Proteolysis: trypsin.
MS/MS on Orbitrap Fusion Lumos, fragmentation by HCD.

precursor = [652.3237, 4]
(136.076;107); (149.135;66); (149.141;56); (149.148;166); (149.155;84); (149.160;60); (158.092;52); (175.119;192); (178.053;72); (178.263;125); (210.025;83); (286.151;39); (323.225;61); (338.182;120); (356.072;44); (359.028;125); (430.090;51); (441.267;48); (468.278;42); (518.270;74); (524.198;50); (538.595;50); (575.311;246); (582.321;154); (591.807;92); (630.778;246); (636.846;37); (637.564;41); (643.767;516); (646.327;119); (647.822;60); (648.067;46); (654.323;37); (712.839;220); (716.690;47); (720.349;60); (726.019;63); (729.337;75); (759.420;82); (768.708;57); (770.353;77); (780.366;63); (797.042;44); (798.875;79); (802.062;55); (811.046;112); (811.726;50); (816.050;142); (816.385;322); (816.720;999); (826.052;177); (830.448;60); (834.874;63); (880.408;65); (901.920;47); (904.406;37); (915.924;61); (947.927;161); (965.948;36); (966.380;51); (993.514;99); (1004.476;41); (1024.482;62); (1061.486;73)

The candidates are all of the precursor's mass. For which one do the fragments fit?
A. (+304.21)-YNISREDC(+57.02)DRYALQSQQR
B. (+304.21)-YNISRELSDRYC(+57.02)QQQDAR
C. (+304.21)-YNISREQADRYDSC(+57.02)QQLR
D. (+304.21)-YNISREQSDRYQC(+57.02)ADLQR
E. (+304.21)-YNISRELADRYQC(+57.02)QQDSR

Candidate A: (+304.21)-YNISREDC(+57.02)DRYALQSQQR. Matches (b and y ions) = 17 for A, 5 for B, 5 for C, 6 for D and 5 for E.

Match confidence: 99%
Matched peaks: 175.119 y1 | 518.270 y4 | 646.327 y5 | 830.448 y7 | 993.514 y8 | 575.311 y9^2 | 712.839 y11^2 | 770.353 y12^2 | 834.874 y13^2 | 468.278 b1 | 582.321 b2 | 591.807 b7^2 | 729.337 b9^2 | 538.595 b10^3 | 654.323 b13^3 | 726.019 b15^3 | 768.708 b16^3 | 158.092 y1-NH3 | 286.151 y2-NH3 | 904.406 y14-NH3^2 | 947.927 y15-NH3^2 | 1004.476 y16-NH3^2 | 1061.486 y17-NH3^2 | 798.875 b10-NH3^2 | 880.408 b11-NH3^2 | 915.924 b12-NH3^2 | 647.822 p-H2O^4 | 648.067 p-NH3^4 | 136.076 Y immonium